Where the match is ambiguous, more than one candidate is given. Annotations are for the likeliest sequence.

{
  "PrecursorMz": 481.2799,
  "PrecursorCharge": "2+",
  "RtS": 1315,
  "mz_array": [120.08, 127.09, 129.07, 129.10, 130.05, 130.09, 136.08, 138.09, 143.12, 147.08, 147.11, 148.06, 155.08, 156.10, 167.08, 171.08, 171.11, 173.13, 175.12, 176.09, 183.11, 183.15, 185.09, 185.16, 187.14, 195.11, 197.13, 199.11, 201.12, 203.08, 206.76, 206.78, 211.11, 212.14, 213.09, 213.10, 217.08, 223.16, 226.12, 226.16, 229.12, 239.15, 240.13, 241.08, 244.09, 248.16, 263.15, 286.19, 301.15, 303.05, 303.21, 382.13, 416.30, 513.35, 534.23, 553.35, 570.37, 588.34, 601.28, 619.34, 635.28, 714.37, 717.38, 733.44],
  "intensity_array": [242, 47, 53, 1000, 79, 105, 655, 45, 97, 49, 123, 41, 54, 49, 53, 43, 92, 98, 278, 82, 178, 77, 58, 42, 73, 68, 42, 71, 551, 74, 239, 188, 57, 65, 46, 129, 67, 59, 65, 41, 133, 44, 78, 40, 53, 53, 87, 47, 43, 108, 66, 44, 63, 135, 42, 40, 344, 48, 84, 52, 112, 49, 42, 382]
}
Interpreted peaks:
y1 +R: 175.12
y2 +K: 303.21
y3 +I: 416.30
y4 +P: 513.35
y5 +G: 570.37
y6 +Y: 733.44
b2 +EV: 229.12
y2-NH3: 286.19
y5-NH3: 553.35
b2-H2O: 211.11
a2: 201.12
imm(Y): 136.08
Assignment: EVYGPIKR - 99%
Molecular formula: C44H72N12O12
Calculated mass: 960.5393 Da
Precursor error: +6.2 ppm
Backbone bonds with an ion: 6 of 7
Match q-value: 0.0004
Protein: U1 small nuclear ribonucleoprotein 70 kDa (SNRNP70, P08621)
Measured neutral mass: 960.545 Da

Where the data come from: Sample: Homo sapiens. Recorded for this sample: material: organoid conditioned medium; treatment: forskolin; dose: 10 µM; time: 24 h secretion after 5 days differentiation; extract: 10 kDa filtrate, endogenous peptides. The digest was prepared with trypsin. Measured on Q Exactive HF (HCD).